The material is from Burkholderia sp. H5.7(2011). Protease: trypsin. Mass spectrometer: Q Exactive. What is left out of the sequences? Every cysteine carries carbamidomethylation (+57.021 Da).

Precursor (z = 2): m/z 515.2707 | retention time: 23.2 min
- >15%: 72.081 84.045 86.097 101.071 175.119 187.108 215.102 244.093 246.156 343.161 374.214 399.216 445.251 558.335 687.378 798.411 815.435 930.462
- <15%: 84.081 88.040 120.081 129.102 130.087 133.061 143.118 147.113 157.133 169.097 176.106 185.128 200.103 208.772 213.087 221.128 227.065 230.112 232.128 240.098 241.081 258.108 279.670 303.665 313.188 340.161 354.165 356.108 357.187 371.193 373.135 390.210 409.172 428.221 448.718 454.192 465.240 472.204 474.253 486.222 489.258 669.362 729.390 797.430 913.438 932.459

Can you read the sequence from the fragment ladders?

Precursor m/z 515.2707 at 2+ works out to 1028.527 Da neutral mass.

y-ion series, C-terminus onward, starting at 19.018 (water plus a proton):
y1 175.119: +156.101 = R
y2 246.156: +71.037 = A
y3 374.214: +128.058 = Q
y4 445.251: +71.037 = A
y5 558.335: +113.084 = L/I
y6 687.378: +129.043 = E
y7 815.435: +128.057 = Q
y8 930.462: +115.027 = D
MH+ exceeds the last y ion by 99.07, corresponding to V

b series, N-terminal end first, starting from the mass of a proton (1.007):
b2 215.102: +214.095 = perhaps D + V (order unknown)
b3 343.161: +128.059 = Q
b4 472.204: +129.043 = E

The match is VDQELAQAR (calculated mass 1028.525 Da). The mass differences alone cannot distinguish L from I.

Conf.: confident
Matched peaks:
mz,ion
175.12,y1+
246.16,y2+
374.21,y3+
445.25,y4+
558.34,y5+
279.67,y5++
687.38,y6+
815.44,y7+
930.46,y8+
215.10,b2+
343.16,b3+
472.20,b4+
357.19,y3-NH3+
428.22,y4-NH3+
669.36,y6-H2O+
797.43,y7-H2O+
798.41,y7-NH3+
399.22,y7-H2O++
913.44,y8-NH3+
454.19,b4-H2O+
187.11,a2+
157.13,int LA-CO
185.13,int LA
200.10,int AQ
230.11,int QE-CO
240.10,int QE-H2O
244.09,int DQ
258.11,int QE
313.19,int LAQ
371.19,int QEL
373.14,int DQE
486.22,int DQEL
72.08,imm. V
84.05,imm. E-H2O
86.10,imm. L/I
88.04,imm. D
101.07,imm. Q